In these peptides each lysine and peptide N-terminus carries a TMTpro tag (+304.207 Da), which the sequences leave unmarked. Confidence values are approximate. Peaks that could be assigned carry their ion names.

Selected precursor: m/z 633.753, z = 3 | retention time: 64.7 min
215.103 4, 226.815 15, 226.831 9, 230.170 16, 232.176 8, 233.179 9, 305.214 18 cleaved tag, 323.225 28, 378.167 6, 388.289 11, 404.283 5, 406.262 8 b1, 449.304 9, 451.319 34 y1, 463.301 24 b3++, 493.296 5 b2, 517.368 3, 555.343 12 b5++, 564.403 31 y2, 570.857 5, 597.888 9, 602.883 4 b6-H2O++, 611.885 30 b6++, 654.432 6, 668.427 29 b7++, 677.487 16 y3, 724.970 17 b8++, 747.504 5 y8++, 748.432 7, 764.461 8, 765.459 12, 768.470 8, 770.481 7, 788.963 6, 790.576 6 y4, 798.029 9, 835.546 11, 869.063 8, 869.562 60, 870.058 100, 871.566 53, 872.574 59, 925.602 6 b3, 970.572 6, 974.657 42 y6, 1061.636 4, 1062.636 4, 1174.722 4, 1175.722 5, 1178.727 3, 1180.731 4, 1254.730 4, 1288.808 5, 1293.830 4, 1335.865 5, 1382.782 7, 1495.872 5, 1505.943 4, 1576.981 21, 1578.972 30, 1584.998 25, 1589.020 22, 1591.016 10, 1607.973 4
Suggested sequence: TSKPSLILK - very strong, 99%
Modifications: only the fixed ones; Elemental formula: C69[13C]21H158N14[15N]6O22; Intensity explained: 30%; Bonds covered: 7 of 8; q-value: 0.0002; From protein: thymidine phosphorylase (pdp, Q6MGR7); Residues: 428-436; Protein's organism: Bdellovibrio bacteriovorus; Precursor neutral mass: 1898.237 Da; Order taken from the database: P4-S5

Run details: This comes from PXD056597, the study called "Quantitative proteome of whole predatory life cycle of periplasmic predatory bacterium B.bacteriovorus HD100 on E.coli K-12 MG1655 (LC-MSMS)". The sample originates from Bdellovibrio bacteriovorus HD100. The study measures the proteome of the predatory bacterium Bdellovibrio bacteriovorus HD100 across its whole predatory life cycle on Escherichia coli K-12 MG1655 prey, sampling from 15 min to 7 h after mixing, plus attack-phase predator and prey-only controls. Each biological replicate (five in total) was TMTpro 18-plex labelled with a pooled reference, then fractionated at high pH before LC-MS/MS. The sample: strain: HD100 and K-12 MG1655; material: cell pellet; genotype: wild type; medium: Ca/HEPES buffer. Digest: trypsin. The measurements were made on Orbitrap Fusion Lumos.